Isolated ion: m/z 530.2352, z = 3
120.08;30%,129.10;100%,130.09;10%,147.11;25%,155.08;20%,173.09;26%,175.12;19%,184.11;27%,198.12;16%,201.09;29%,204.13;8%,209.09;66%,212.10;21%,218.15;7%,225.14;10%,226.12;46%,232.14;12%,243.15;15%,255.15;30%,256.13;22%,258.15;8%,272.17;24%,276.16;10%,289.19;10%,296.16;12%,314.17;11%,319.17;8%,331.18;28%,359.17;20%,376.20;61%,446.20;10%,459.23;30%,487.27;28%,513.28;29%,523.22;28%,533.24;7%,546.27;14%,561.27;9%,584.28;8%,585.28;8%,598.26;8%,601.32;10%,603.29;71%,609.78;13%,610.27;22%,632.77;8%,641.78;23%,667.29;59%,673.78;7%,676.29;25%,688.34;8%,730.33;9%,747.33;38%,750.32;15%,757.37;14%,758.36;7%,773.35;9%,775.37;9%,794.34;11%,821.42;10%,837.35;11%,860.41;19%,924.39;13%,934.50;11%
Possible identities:
  NKPGGFSSM[Oxidation]GSM[Oxidation]GSGR 0.98
Modifications: oxidation on M9 and oxidation on M12 | Chemical formula: C62H101N21O24S2 | Theoretical neutral mass: 1587.6770 Da | Precursor mass error: +4.3 ppm | Explained intensity: 46% | Backbone bonds with an ion: 11 of 15 | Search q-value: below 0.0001 | Observed mass: 1587.684 Da | Order not fixed by the main ion series: N1-K2, P3-F6
Matched peaks: {"y1": 175.12, "y2": 232.14, "y3": 319.17, "y4": 376.20, "y5": 523.22, "y6": 610.27, "y7": 667.29, "y14(2+)": 673.78, "b2": 243.15, "b6": 601.32, "b7": 688.34, "b8": 775.37, "y4-17": 359.17, "y5-64": 459.23, "y6-64": 546.27, "y7-64": 603.29, "y8-64": 750.32, "y9-64": 837.35, "y10-64": 924.39, "y14-64(2+)": 641.78, "b2-18": 225.14, "b2-17": 226.12, "b6-17": 584.28, "b8-18": 757.37, "b8-17": 758.36, "b12-18(2+)": 598.26, "internal PGG": 212.10, "internal PGGFS": 446.20, "immonium F": 120.08}

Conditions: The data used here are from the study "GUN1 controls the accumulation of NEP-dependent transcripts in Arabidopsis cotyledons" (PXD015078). The origin of the sample is Arabidopsis thaliana. The sample was digested using trypsin. The instrument in this experiment was Q Exactive.